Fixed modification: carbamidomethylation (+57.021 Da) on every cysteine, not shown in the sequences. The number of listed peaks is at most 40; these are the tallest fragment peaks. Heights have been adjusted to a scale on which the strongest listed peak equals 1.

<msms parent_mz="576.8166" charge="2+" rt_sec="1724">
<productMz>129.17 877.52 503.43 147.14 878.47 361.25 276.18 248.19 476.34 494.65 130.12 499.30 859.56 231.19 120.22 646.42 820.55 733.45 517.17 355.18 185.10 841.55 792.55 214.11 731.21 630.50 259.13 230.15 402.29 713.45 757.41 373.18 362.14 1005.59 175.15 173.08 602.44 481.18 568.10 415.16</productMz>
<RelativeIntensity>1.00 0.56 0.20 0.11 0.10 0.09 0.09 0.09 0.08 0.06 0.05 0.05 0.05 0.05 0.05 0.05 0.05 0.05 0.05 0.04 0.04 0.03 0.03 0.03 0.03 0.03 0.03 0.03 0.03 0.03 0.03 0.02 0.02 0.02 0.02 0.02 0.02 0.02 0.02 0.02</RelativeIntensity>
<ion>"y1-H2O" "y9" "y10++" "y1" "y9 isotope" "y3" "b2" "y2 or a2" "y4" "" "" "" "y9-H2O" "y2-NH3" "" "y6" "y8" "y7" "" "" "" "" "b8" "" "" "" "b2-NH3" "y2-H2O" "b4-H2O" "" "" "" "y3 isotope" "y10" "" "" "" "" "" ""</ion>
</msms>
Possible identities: {"FKGSSGIDLTK": "99%"}
Mods: none
Molecular formula: C51H85N13O17
Theoretical neutral mass: 1151.6186 Da
Mass error: +0.0 ppm
Bond coverage: 8 of 10
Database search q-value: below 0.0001
Protein's organism: Mycolicibacterium smegmatis
Measured neutral mass: 1151.619 Da

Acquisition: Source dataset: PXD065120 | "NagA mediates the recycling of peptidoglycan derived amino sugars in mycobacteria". The sample is from Mycolicibacterium smegmatis. Proteolytic enzyme: trypsin. MS instrument: Orbitrap Fusion. Fragment tolerance: 0.5 m/z.